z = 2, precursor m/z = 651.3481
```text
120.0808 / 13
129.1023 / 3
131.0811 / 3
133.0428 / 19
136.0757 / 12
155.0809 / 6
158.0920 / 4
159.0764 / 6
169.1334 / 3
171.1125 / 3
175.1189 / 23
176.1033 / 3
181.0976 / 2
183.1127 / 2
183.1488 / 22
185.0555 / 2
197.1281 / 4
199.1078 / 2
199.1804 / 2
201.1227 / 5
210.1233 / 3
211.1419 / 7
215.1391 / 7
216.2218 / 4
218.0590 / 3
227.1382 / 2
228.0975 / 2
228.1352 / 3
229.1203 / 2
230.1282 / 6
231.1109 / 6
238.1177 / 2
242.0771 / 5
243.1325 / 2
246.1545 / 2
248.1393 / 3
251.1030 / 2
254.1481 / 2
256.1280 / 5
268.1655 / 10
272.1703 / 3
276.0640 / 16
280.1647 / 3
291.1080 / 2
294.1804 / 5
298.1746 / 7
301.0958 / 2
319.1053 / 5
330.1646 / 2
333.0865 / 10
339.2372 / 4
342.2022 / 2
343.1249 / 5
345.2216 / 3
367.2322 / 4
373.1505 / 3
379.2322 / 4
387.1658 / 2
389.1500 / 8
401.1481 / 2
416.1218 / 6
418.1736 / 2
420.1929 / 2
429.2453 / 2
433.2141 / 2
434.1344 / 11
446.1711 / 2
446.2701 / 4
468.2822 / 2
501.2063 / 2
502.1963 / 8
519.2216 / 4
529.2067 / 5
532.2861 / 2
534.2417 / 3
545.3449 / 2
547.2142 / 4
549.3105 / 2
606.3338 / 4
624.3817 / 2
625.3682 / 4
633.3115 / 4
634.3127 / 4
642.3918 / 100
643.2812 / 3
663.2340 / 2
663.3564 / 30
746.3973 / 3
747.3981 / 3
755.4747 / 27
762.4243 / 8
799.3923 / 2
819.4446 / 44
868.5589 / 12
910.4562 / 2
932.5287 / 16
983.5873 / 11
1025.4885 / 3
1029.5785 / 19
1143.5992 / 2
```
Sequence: TGC[Carbamidomethyl]DLLPVTVAR (99%)
Elemental formula: C55H96N16O18S
Monoisotopic mass: 1300.6809 Da
Matched intensity: 44%
Bond coverage: 10 of 11
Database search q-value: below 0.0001
Protein match: 4-hydroxy-tetrahydrodipicolinate synthase (dapA, B4EY78)
Observed mass: 1300.682 Da
Order not shown by the fragments: T1-G2
Fragment annotation: 642.39 y6, 755.47 y7, 175.12 y1, 133.04 imm. C(cam), 868.56 y8, 983.59 y9, 434.13 b4, 333.09 int(GC[Carbamidomethyl]D), 389.15 int(C[Carbamidomethyl]DL), 298.17 int(PVT), 159.08 b2, 416.12 b4-H2O, 319.11 b3, 529.21 b5-H2O, 625.37 y6-NH3, 158.09 y1-NH3, 446.27 y4, 519.22 a5, 547.21 b5, 280.16 int(PVT-H2O), 131.08 a2, 345.22 y3, 246.15 y2, 624.38 y6-H2O, 342.20 int(DLL), 301.10 b3-H2O, 468.28 int(PVTVA), 1143.60 y10, 545.34 y5, 429.25 y4-NH3, 446.17 int(GC[Carbamidomethyl]DL), 291.11 a3
Further peaks fit a co-eluting peptide: ATTPLGVGGFGAVR, charge 2, m/z 651.86; its peaks: 549.31 y5, 606.33 y6, 663.36 y7, 762.42 y8, 819.44 y9, 932.53 y10, 1029.58 y11

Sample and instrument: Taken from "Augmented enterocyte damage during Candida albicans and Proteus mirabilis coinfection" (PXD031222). Species in the dataset: Candida albicans and Proteus mirabilis HI4320. Proteins were cut into peptides with trypsin. These spectra were measured on Q Exactive HF.